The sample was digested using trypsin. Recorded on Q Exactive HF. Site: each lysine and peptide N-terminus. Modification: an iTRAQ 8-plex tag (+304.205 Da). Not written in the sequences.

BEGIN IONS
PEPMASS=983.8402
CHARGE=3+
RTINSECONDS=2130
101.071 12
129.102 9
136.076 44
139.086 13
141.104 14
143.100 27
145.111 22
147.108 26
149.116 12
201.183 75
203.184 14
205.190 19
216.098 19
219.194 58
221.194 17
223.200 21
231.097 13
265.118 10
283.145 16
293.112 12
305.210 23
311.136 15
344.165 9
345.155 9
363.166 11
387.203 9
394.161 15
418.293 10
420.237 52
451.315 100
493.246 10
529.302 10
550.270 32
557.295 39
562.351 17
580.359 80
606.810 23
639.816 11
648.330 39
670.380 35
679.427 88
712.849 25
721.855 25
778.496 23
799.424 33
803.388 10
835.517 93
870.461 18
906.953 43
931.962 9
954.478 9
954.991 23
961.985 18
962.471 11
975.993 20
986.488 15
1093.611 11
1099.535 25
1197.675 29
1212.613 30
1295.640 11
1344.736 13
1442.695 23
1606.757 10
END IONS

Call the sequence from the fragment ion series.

A neutral mass of 2948.499 Da follows from the precursor at m/z 983.8402 with charge 3+.

y series | from C-terminus | start H2O + H+ (19.018):
y1 451.315: +432.297 = K(+304.21)
y2 580.359: +129.044 = E
y3 679.427: +99.068 = V
y4 778.496: +99.069 = V
y5 835.517: +57.021 = G
y 1197.675: +362.158 = a gap (residues unknown)
y 1344.736: +147.061 = F
Last y ion to MH+: 1604.77 = a gap (residues unknown)

Starting from a proton (1.007), the b series reads from the N-terminus:
b1 420.237: +419.230 = D with the terminal +304.21
b2 557.295: +137.058 = H
b3 670.380: +113.085 = L/I
b4 799.424: +129.044 = E
b5 870.461: +71.037 = A
b7 1099.535: +229.074 = a gap (could be D + N, in either order)
b8 1212.613: +113.078 = L/I
b10 1442.695: +230.082 = a gap (could be E + T, in either order)

b 1442.695 plus y 1344.736 differs from the neutral mass plus two protons by 163.08 = Y

That gives DHLEA<gap 229.074>L<gap 230.082>YF<gap 362.158>GVVEK; these steps do not settle the rest. L = Leu or Ile.

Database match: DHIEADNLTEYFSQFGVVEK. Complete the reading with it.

The gap of 229.074 is DN, calculated 229.070.
The gap of 230.082 is TE, calculated 230.090.
The gap of 362.158 is SQF, calculated 362.159.
The peptide's calculated mass is 2948.502 Da.

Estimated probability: 0.99
Marked peaks:
* 451.315 = y1
* 835.517 = y5
* 679.427 = y3
* 580.359 = y2
* 420.237 = b1
* 136.076 = imm(Y)
* 648.330 = b9-H2O++
* 557.295 = b2
* 670.380 = b3
* 799.424 = b4
* 550.270 = b7++
* 1212.613 = b8
* 1197.675 = y8
* 1099.535 = b7
* 712.849 = b10-H2O++
* 721.855 = b10++
* 305.210 = cleaved tag
* 606.810 = b8++
* 778.496 = y4
* 1442.695 = b10
* 216.098 = internal SQ
* 870.461 = b5
* 562.351 = y2-H2O
* 283.145 = internal YF-CO
* 311.136 = internal YF
* 394.161 = internal TEY
* 1344.736 = y9
* 231.097 = internal TE
* 101.071 = imm(Q)
* 293.112 = internal EY
* 1295.640 = b9-H2O
* 1093.611 = y7-NH3
* 363.166 = internal FSQ
* 529.302 = a2
* 493.246 = b6++
* 803.388 = b11++
* 265.118 = internal EY-CO
* 345.155 = internal FSQ-H2O